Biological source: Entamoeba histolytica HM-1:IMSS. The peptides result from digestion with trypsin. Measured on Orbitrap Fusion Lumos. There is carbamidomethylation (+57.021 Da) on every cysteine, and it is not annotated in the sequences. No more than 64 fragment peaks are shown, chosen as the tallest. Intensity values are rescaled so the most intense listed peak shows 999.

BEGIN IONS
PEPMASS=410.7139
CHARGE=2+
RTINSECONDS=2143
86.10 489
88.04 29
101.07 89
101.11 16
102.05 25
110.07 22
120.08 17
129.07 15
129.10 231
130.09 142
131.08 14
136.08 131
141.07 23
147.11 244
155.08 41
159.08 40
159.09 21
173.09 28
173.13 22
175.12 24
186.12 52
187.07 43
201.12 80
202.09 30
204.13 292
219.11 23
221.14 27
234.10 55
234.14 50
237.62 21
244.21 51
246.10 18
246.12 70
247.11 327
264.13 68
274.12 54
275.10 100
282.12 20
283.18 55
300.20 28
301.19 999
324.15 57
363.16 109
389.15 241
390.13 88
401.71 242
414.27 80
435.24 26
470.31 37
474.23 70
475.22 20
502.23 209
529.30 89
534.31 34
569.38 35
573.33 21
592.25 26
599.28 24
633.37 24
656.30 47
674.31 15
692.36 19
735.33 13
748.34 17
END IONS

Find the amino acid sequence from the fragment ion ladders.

The neutral mass calculated from the precursor m/z 410.7139 and charge 2+ is 819.413 Da.

y ladder as read from the C-terminus, with water plus a proton (19.018) as the base:
y1 147.11: +128.09 = K
y2 204.13: +57.02 = G
y3 301.19: +97.06 = P
y4 414.27: +113.08 = L/I
y5 529.30: +115.03 = D
y6 692.36: +163.06 = Y
Last y -> MH+ (whole peptide): 128.06 = Q

Peptide match QYDIPGK; calc. mass 819.413 Da. The mass differences alone cannot distinguish L from I.

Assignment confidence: high
Annotated peaks: 301.19 (y3) | 86.10 (imm. L/I) | 204.13 (y2) | 147.11 (y1) | 401.71 (precursor-H2O^2+) | 389.15 (b3-H2O) | 129.10 (y1-H2O) | 502.23 (b4-H2O) | 130.09 (y1-NH3) | 136.08 (imm. Y) | 275.10 (b2-NH3) | 529.30 (y5) | 101.07 (a1) | 390.13 (b3-NH3) | 414.27 (y4) | 264.13 (a2) | 283.18 (y3-H2O) | 274.12 (b2-H2O) | 186.12 (y2-H2O) | 656.30 (b6-H2O) | 155.08 (PG internal) | 88.04 (imm. D) | 599.28 (b5-H2O) | 692.36 (y6) | 101.11 (imm. K) | 674.31 (b6)